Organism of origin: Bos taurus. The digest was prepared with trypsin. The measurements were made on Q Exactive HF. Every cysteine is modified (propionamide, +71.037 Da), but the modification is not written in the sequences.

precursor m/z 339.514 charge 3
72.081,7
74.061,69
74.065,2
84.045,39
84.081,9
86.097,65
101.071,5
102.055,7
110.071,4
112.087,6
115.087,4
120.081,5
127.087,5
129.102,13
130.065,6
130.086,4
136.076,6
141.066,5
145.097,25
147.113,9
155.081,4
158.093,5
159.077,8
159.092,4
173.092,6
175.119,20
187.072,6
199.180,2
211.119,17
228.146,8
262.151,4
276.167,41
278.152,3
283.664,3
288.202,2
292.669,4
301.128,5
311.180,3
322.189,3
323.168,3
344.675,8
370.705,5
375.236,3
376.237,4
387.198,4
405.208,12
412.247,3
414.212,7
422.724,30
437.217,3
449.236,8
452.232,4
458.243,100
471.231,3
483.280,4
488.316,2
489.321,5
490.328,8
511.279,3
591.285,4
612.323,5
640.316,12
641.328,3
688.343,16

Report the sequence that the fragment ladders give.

At charge 3+, a precursor m/z of 339.514 gives a neutral mass of 1015.520 Da.

y ladder as read from the C-terminus, with water plus a proton (19.018) as the base:
y1 175.119: +156.101 = R
y2 276.167: +101.048 = T
y3 405.208: +129.041 = E
y4 591.285: +186.077 = W
y5 688.343: +97.058 = P
What remains between the final y ion and the whole peptide (MH+)? 328.18 = an unassigned stretch

b ions read from the N-terminal end; the starting point is a proton (1.007):
b2 173.092: +172.085 = a gap (could be A + T, in either order)
b(n) 612.323: +439.231 = an unassigned stretch
From the final b ion to the full peptide (MH+, water subtracted): 386.19 = an unassigned stretch

Joining the ladders at b 173.092 and y 688.343: 156.10 = R

So far the sequence reads (172.085 Da)RPWETR, with masses in place of the unread parts.

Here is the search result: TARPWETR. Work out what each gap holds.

Gap 172.085 -> TA (172.085)
The whole peptide comes to 1015.520 Da, against 1015.520 measured.

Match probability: 99%
Interpreted peaks: y1 at 175.119, y2 at 276.167, y3 at 405.208, y4 at 591.285, y5 at 688.343, y5^2+ at 344.675, y6^2+ at 422.724, y7^2+ at 458.243, b2 at 173.092, b5 at 612.323, y1-NH3 at 158.093, y3-H2O at 387.198, y6-NH3^2+ at 414.212, y7-H2O^2+ at 449.236, b2-H2O at 155.081, b3-H2O at 311.180, a1 at 74.061, a2 at 145.097, int AR at 228.146, int ARPW at 511.279, immonium E-H2O at 84.045, immonium E at 102.055, immonium R-NH3 at 112.087, immonium W at 159.092